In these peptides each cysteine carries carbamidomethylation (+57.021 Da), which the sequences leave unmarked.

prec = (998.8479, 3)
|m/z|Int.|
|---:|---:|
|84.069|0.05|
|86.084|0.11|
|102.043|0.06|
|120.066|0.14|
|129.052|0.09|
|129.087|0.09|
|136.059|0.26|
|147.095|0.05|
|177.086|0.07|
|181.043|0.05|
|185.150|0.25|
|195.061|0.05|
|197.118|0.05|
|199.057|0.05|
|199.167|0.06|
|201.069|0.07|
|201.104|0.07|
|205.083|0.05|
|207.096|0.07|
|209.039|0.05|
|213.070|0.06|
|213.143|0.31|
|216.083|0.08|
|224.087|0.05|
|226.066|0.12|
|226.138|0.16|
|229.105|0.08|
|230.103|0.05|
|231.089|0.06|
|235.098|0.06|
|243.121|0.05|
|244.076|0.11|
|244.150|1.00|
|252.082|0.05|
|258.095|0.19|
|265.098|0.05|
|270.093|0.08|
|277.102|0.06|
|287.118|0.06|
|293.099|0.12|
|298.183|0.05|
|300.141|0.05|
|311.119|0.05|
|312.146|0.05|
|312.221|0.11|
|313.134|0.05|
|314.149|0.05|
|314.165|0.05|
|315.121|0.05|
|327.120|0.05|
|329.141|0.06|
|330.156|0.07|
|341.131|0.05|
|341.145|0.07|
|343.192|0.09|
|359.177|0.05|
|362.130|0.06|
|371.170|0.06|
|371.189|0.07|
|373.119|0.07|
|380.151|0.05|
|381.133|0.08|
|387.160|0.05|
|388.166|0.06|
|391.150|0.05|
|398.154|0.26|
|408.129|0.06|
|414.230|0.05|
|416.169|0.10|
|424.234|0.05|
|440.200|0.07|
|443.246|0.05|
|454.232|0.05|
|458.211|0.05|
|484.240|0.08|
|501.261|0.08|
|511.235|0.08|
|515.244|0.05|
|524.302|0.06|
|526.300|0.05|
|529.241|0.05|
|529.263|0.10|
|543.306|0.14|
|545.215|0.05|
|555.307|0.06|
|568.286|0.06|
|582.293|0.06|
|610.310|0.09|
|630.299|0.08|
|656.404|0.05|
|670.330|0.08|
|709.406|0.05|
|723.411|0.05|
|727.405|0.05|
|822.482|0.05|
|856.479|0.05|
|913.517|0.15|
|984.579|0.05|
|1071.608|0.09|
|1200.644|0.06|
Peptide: VLVETGAGLGSGFENEAYESAGAEIIADPK
Estimated probability: 0.60
Interpreted peaks: 524.302: b5-H2O | 543.306: y5 | 656.404: y6 | 727.405: b8 | 822.482: b9-H2O | 856.479: y8

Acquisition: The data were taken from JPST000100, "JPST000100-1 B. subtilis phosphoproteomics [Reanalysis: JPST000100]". Organism(s): Bacillus subtilis. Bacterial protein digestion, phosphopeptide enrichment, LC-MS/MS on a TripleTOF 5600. Sample details: extract: phosphopeptide enrichment. Digestion was done with trypsin. The peptides were measured on TripleTOF 5600.